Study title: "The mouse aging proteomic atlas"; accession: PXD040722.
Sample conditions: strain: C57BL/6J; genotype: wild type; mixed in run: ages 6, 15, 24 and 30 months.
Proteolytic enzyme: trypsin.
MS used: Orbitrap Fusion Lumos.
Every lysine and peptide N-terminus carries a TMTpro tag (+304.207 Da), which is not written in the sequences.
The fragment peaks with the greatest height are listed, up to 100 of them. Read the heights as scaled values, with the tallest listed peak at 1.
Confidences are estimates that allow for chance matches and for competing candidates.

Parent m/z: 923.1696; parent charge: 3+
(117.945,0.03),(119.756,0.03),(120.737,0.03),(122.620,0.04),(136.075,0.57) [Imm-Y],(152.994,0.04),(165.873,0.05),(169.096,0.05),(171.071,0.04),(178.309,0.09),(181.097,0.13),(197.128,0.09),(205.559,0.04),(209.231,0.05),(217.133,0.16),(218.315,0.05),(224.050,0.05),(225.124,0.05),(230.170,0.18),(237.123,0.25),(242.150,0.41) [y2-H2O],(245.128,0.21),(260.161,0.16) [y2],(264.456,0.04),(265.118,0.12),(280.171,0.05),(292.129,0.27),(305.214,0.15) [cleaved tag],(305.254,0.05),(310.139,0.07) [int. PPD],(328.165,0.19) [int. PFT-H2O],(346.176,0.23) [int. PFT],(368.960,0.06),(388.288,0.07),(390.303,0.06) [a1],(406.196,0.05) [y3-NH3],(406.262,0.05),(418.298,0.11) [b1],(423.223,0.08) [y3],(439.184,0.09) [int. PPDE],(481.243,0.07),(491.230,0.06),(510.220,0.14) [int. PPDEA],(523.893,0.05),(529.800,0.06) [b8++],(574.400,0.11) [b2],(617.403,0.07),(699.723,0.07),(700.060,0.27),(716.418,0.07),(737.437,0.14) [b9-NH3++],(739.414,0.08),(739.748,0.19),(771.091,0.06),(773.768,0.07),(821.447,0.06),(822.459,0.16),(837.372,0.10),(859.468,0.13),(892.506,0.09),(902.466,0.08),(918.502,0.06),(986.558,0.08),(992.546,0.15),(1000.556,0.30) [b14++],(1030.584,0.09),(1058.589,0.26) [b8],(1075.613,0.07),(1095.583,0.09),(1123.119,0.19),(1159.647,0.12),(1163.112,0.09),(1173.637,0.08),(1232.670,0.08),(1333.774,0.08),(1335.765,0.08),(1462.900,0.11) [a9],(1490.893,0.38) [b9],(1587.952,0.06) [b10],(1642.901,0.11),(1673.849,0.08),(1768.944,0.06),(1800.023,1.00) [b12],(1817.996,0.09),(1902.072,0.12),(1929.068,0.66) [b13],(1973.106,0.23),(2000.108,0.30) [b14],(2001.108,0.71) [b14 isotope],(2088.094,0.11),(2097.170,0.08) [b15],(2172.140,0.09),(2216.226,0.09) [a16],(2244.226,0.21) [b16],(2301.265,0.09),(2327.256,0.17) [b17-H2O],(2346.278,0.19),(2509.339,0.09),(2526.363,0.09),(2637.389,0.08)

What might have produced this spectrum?
#1 LRPGSGGEKPPDEAPFTYQL	near certain, 99%

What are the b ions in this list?
b1, b2, b8, b9, b10, b12, b13, b14, b15 and b16.

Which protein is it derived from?
Titin (Ttn, A2ASS6), residues 12880 to 12899.

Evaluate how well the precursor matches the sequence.
Theoretical m/z = 923.1685, thus error = +1.2 ppm.